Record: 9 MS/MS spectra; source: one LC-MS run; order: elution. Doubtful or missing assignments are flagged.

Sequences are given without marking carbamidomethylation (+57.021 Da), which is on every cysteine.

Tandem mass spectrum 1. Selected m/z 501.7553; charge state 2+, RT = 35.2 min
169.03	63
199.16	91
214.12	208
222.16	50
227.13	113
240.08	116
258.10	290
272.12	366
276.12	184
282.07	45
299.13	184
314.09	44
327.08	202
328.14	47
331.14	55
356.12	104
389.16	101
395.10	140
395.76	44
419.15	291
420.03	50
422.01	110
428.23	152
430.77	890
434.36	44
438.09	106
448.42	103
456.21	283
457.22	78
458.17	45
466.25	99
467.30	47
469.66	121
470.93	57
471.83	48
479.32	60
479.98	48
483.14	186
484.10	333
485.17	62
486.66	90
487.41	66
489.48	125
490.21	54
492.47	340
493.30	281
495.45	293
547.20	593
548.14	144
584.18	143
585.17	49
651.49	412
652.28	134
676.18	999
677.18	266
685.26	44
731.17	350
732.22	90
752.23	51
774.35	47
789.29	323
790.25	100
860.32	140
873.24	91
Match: AAALEQM[Oxidation]PR
Estimated confidence: 0.99
Alternatives: -
Assignments: y5 at 676.18; y7 2+ at 430.77; y4 at 547.20; y2 at 272.12; b7 at 731.17; precursor-H2O 2+ at 492.47; y6 at 789.29; y3 at 419.15; b5 at 456.21; y5 13C at 677.18; b3 at 214.12; b4 at 327.08; a4 at 299.13; y4 13C at 548.14; b6 at 584.18; y6 2+ at 395.10; y7 at 860.32; b5-H2O at 438.09; y6 13C at 790.25; y8 2+ at 466.25; b7 13C at 732.22; b5 13C at 457.22; y3 13C at 420.03; b6 13C at 585.17

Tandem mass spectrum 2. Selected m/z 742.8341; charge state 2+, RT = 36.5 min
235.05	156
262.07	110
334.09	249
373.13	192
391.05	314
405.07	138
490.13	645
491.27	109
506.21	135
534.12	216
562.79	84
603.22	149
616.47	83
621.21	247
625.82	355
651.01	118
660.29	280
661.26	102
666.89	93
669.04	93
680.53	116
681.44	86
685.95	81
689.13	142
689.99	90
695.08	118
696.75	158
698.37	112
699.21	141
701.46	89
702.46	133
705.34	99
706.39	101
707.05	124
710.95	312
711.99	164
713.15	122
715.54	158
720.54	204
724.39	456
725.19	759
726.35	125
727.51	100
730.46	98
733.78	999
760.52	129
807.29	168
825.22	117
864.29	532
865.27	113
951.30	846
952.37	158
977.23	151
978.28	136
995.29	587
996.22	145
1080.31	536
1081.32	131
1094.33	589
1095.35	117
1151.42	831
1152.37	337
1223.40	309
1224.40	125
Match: M[Dioxidation]AVAESGM[Oxidation]GIVEDK
Estimated confidence: 0.85
Alternatives: another sequence or form (0.15)
Assignments: precursor-H2O 2+ at 733.78; y9 at 951.30; y11 at 1151.42; y4 at 490.13; b11 at 1094.33; b10 at 995.29; y10 at 1080.31; y8 at 864.29; y12 2+ at 625.82; y11 13C at 1152.37; y3 at 391.05; b12 at 1223.40; y6 at 660.29; b3 at 334.09; b6 at 621.21; b5 at 534.12; y7 at 807.29; y9 13C at 952.37; b2 at 235.05; b10-H2O at 977.23; y5 at 603.22; b10 13C at 996.22; b4 at 405.07; a5 at 506.21; y10 13C at 1081.32; b12 13C at 1224.40; b8 at 825.22; b11 13C at 1095.35; y8 13C at 865.27; y2 at 262.07; y4 13C at 491.27; y6 13C at 661.26

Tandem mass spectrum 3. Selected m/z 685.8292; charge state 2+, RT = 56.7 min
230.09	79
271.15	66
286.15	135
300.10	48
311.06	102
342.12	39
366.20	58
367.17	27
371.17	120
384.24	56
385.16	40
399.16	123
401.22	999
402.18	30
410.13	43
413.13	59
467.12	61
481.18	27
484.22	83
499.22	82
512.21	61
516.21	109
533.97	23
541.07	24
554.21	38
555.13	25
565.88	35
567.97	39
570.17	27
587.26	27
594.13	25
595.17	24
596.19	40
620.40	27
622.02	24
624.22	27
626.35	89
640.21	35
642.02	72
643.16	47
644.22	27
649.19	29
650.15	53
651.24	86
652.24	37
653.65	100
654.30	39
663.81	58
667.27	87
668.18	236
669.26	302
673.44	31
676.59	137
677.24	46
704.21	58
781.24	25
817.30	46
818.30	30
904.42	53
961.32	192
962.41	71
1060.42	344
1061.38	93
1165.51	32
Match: YM[Oxidation]VGSIEEAVEK
Estimated confidence: 0.75
Alternatives: another sequence or form (0.25)
Assignments: y10 at 1060.42; y9 at 961.32; precursor-H2O 2+ at 676.59; b2 at 311.06; y10 13C at 1061.38; b6 at 667.27; y9 13C at 962.41; b4 at 467.12; y6 at 704.21; y8 at 904.42; y7 at 817.30; b3 at 410.13; b5 at 554.21; y7 13C at 818.30; b6-H2O at 649.19; y9 2+ at 481.18

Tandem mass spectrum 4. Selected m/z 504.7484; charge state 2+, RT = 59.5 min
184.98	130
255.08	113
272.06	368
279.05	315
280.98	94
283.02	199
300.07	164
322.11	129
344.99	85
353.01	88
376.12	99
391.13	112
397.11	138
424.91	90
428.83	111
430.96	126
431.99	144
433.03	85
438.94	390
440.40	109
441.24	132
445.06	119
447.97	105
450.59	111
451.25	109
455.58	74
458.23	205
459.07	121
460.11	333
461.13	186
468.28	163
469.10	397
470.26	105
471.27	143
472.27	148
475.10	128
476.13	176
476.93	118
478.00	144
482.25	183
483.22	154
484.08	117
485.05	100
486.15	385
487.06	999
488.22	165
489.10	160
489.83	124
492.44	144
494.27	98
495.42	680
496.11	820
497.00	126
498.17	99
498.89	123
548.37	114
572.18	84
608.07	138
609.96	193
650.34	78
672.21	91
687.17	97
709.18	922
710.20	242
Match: WITGNDFR
Estimated confidence: 0.95
Alternatives: -
Assignments: y6 at 709.18; precursor-H2O 2+ at 496.11; a2 at 272.06; y6 13C at 710.20; b4 at 458.23; b2 at 300.07; y5 at 608.07; y2 at 322.11; b6 at 687.17; b5 at 572.18

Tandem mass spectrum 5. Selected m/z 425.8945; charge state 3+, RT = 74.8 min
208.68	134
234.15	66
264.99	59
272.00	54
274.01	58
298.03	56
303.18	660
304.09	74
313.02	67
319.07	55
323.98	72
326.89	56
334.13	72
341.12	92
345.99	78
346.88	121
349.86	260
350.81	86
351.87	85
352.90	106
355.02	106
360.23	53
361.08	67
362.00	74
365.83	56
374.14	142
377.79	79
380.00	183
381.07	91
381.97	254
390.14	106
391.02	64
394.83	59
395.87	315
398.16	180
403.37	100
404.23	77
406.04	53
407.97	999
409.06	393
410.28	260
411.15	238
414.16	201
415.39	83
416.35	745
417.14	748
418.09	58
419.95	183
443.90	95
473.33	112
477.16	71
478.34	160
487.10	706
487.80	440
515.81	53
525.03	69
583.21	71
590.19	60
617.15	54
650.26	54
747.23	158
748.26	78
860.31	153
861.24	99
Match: KW[Dioxidation]DLGDIIGAR
Estimated confidence: 0.75
Alternatives: another sequence or form (0.25)
Assignments: y8 2+ at 407.97; y4 at 416.35; b8 2+ at 487.10; y3 at 303.18; precursor-H2O 3+ at 419.95; y4-H2O at 398.16; b8-H2O 2+ at 478.34; b6 at 747.23; b7 at 860.31; b6 2+ at 374.14; y4 2+ at 208.68; b7 13C at 861.24; b6 13C at 748.26; a2 at 319.07; b9 2+ at 515.81

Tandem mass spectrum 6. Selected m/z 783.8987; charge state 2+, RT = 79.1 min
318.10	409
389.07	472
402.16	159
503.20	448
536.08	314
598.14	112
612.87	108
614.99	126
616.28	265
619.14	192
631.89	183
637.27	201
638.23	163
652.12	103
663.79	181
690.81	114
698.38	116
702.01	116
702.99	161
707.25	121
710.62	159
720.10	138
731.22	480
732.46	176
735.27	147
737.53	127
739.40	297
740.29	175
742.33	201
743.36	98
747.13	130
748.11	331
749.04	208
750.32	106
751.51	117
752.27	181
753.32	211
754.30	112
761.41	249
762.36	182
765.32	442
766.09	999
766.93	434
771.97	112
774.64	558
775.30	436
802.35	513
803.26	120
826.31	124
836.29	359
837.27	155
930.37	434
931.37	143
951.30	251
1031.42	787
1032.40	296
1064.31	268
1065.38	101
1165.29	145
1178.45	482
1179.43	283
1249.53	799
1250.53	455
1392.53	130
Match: [Delta:H(2)C(2)]-YQAFTQADLTNLR
Estimated confidence: 0.85
Alternatives: another sequence or form (0.15)
Assignments: y11 at 1249.53; y9 at 1031.42; precursor-H2O 2+ at 774.64; y7 at 802.35; y10 at 1178.45; y6 at 731.22; b3 at 389.07; y11 13C at 1250.53; y4 at 503.20; b6 at 765.32; y8 at 930.37; b2 at 318.10; b7 at 836.29; b4 at 536.08; y9 13C at 1032.40; y10 13C at 1179.43; b9 at 1064.31; y5 at 616.28; b8 at 951.30; b5 at 637.27; b5-H2O at 619.14; y3 at 402.16; b7 13C at 837.27; y8 13C at 931.37; b12 at 1392.53; y7 13C at 803.26; b9 13C at 1065.38

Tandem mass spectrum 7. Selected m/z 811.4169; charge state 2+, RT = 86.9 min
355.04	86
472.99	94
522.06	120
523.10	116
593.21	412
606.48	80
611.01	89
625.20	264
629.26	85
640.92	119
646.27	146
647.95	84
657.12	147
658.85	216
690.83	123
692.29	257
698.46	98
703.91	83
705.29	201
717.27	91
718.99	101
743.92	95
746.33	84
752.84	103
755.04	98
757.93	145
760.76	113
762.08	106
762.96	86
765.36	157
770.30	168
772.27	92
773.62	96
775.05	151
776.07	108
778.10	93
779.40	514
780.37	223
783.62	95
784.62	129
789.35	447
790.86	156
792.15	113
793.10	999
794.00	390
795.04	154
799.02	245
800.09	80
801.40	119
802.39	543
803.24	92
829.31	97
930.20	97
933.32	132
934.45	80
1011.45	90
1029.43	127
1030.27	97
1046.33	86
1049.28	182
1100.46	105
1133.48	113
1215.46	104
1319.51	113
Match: VGW[Dioxidation]GGSLQLVADM[Oxidation]IK
Estimated confidence: 0.70
Alternatives: another sequence or form (0.30)
Assignments: precursor-H2O 2+ at 802.39; y5 at 593.21; y6 at 692.29; y8 at 933.32; b10 at 1029.43; y4 at 522.06; y10 at 1133.48; y14 2+ at 762.08; b11 at 1100.46; b12 at 1215.46; b10 13C at 1030.27; b9 at 930.20; b10-H2O at 1011.45; y9 at 1046.33; y8 13C at 934.45

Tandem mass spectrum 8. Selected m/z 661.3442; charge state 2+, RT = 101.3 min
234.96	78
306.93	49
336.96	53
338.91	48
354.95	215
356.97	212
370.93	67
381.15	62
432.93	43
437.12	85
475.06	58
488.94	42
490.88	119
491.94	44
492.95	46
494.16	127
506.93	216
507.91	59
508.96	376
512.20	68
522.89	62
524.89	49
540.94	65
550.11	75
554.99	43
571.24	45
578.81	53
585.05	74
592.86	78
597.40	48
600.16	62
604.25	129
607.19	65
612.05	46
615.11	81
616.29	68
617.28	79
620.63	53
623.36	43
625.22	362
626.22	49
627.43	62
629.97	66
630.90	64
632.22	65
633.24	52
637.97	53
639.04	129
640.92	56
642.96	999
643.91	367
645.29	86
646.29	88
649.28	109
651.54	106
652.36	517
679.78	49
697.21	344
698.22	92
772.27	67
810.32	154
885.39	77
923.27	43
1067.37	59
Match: [Delta:H(2)C(2)]-DLGSLIFIDM[Oxidation]R
Estimated confidence: 0.80
Alternatives: another sequence or form (0.20)
Assignments: precursor-H2O 2+ at 652.36; b6 at 625.22; y5 at 697.21; y6 at 810.32; b5-H2O at 494.16; y5 13C at 698.22; y3 at 437.12; b8 at 885.39; y4 at 550.11; b5 at 512.20; b7 at 772.27; b6-H2O at 607.19; b4-H2O at 381.15; y9 at 1067.37; b6 13C at 626.22

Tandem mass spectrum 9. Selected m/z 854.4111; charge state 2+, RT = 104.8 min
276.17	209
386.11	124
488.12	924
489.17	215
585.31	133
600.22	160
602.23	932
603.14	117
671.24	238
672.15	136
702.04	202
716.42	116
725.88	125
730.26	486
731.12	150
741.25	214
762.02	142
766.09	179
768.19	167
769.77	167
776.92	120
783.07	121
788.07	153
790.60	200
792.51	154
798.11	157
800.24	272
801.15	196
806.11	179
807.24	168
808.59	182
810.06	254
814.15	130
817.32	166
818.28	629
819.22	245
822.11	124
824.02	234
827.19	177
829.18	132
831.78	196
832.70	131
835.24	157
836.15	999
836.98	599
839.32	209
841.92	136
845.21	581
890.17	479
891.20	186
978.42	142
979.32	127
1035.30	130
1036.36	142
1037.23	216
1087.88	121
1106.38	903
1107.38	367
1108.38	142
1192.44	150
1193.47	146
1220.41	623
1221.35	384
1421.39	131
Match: [Delta:H(2)C(2)]-LFVVDAFCGANPDTR
Estimated confidence: 0.85
Alternatives: another sequence or form (0.15)
Assignments: y5 at 602.23; y4 at 488.12; b10 at 1106.38; b7 at 818.28; b11 at 1220.41; precursor-H2O 2+ at 845.21; y7 at 730.26; y8 at 890.17; b11 13C at 1221.35; b10 13C at 1107.38; b7-H2O at 800.24; b7 13C at 819.22; b6 at 671.24; y9 at 1037.23; y4 13C at 489.17; y2 at 276.17; y8 13C at 891.20; b5 at 600.22; y7 13C at 731.12; a11 at 1192.44; b8 at 978.42; y10 at 1108.38; b6 13C at 672.15; y13 at 1421.39; b9 at 1035.30; b3 at 386.11; y5 13C at 603.14

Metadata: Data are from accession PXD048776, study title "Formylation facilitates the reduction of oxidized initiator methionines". The analysed material came from Escherichia coli. Experimental condition: method: C18 nanoLC, Orbitrap Fusion Lumos, positive mode, DDA CID. Cleaved with trypsin. Acquired with CID fragmentation. MS2 resolution: low (0.5 m/z tolerance).